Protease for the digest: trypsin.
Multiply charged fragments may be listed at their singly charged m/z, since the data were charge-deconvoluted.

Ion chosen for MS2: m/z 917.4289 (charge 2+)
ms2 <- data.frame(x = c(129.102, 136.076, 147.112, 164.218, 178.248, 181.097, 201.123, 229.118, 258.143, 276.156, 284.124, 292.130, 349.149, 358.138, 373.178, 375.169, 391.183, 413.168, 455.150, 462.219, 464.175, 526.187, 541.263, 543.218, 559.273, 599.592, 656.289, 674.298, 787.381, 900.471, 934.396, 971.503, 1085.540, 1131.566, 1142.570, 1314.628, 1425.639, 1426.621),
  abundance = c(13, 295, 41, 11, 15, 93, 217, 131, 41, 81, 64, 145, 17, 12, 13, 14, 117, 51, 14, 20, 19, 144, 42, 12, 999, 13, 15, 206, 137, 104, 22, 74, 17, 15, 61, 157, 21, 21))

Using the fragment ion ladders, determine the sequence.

For precursor m/z 917.4289 and charge 2+: neutral mass 1832.843 Da.

For the y series, read from the C-terminus and start from water plus a proton (19.018):
y1 147.112: +128.094 = K
y2 276.156: +129.044 = E
y3 391.183: +115.027 = D
y4 462.219: +71.036 = A
y5 559.273: +97.054 = P
y6 674.298: +115.025 = D
y7 787.381: +113.083 = L/I
y8 900.471: +113.090 = L/I
y9 971.503: +71.032 = A
y10 1085.540: +114.037 = N
y11 1142.570: +57.030 = G
y13 1314.628: +172.058 = a mass that would fit D + G
From the last y ion up to MH+: 519.22 = a stretch that the mass alone does not identify

The b ions, taken from the N-terminus, build up from a proton (1.007):
b2 229.118: +228.111 = a mass that would fit D + L/I, or E + V, or M + P
b? 934.396: +705.278 = a stretch that the mass alone does not identify

The complement of y 1314.628 lies 291.11 from b 229.118: a mass that would fit Q + Y

Sequence with mass gaps: [228.111 Da][291.11 Da][172.058 Da]GNALLDPADEK. Read L as L or I.

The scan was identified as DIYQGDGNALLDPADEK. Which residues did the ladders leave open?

Gap 228.111 -> DI (228.111)
Gap 291.11 -> YQ (291.122)
Gap 172.058 -> GD (172.048)
Peptide mass: 1832.843 Da (calculated).

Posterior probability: 99%
Matched peaks: 147.112 = y1; 276.156 = y2; 391.183 = y3; 462.219 = y4; 559.273 = y5; 674.298 = y6; 787.381 = y7; 900.471 = y8; 971.503 = y9; 1085.540 = y10; 1142.570 = y11; 1314.628 = y13; 229.118 = b2; 934.396 = b9; 129.102 = y1-H2O; 258.143 = y2-H2O; 373.178 = y3-H2O; 541.263 = y5-H2O; 656.289 = y6-H2O; 201.123 = a2; 284.124 = DPA internal; 292.130 = YQ internal; 349.149 = YQG internal; 358.138 = QGDG internal; 413.168 = PADE internal; 464.175 = YQGD internal; 136.076 = imm(Y)